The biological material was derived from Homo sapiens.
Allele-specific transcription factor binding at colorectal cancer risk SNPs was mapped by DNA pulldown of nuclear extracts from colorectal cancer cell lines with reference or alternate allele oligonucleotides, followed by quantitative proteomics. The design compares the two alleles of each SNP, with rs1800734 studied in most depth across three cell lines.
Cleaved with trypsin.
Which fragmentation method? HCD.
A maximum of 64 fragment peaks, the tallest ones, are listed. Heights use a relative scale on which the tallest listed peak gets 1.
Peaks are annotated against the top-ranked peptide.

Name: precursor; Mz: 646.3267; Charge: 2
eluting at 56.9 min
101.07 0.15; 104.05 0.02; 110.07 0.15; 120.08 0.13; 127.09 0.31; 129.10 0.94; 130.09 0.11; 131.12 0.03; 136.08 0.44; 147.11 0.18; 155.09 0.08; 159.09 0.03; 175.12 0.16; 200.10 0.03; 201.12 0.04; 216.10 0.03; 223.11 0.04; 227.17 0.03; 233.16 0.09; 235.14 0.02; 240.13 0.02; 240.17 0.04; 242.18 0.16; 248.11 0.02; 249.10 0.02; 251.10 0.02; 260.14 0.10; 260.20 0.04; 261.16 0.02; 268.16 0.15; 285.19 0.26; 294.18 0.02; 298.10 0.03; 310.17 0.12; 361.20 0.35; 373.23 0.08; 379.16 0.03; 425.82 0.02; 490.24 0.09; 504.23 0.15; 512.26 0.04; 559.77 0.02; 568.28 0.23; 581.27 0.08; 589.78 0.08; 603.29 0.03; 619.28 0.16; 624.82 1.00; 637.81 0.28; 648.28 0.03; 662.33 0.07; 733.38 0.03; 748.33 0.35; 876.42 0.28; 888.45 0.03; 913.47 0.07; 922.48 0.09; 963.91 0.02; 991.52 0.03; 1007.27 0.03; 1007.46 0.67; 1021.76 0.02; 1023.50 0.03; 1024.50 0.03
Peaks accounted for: Imm-M (104.05), a1 (129.10), Imm-W (159.09), y1 (175.12), internal-KM (260.14), b2-NH3 (268.16), b2 (285.19), y2 (361.20), y3 (490.24), y7²⁺ (504.23), y8-NH3²⁺ (559.77), y8²⁺ (568.28), y4 (619.28), prec-NH3²⁺ (637.81), y5 (748.33), y6 (876.42), y7 (1007.46)
Candidate peptides:
1. [Carbamyl]-LKMKEEEWR, 99%
Elemental formula: C56H90N16O17S
Theoretical neutral mass: 1290.6391 Da
Share of listed intensity explained: 50%
Backbone bonds with an ion: 8 of 8
From protein: Paired amphipathic helix protein Sin3a (SIN3A, Q96ST3)
Protein positions: 699-707
Species: Homo sapiens
Order taken from the database: none